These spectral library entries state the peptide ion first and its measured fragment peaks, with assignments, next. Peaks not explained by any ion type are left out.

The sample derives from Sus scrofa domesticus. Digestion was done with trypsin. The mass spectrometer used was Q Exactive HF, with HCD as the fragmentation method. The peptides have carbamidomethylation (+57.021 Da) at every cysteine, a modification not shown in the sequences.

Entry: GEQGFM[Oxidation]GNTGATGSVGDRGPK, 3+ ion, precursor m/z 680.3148
(158.092) 7 = internal QG-CO
(159.077) 59 = a2
(169.061) 10 = b2-H2O
(177.102) 11 = internal GF-CO
(186.088) 20 = internal QG
(187.072) 69 = b2
(205.064) 13 = internal M[Oxidation]G
(205.098) 10 = internal GF
(216.098) 9 = internal NT
(229.148) 14 = y4^2
(295.109) 11 = internal FM[Oxidation]
(297.121) 14 = b3-H2O
(301.188) 17 = y3
(315.131) 15 = b3
(319.108) 9 = internal M[Oxidation]GN
(352.134) 9 = internal GFM[Oxidation]
(354.142) 9 = b4-H2O
(372.155) 13 = b4
(408.222) 14 = y8^2
(436.736) 12 = y9^2
(457.289) 52 = y4
(487.261) 22 = y10^2
(522.776) 10 = y11^2
(551.290) 19 = y12^2
(572.315) 8 = y5
(592.802) 8 = y13-H2O^2
(601.812) 19 = y13^2
(629.338) 86 = y6
(658.832) 17 = y14^2
(678.340) 17 = y15-H2O^2
(687.343) 100 = y15^2
(728.411) 40 = y7
(728.864) 44 = y16-CH4SO^2
(752.349) 12 = y16-NH3^2
(760.859) 43 = y16^2
(761.361) 46 = y16^2 iso1
(802.393) 22 = y17-CH4SO^2
(815.437) 31 = y8
(830.904) 59 = y18-CH4SO^2
(834.391) 14 = y17^2
(834.898) 24 = y17^2 iso1
(862.906) 53 = y18^2
(872.462) 75 = y9
(918.427) 25 = y19-NH3^2
(955.490) 11 = y10-H2O
(956.487) 11 = y10-NH3
(973.505) 77 = y10
(1044.548) 19 = y11
(1101.572) 50 = y12
(1202.601) 24 = y13
(1316.643) 7 = y14
(1317.635) 7 = y14 iso1
(1373.675) 24 = y15
Confidence: confident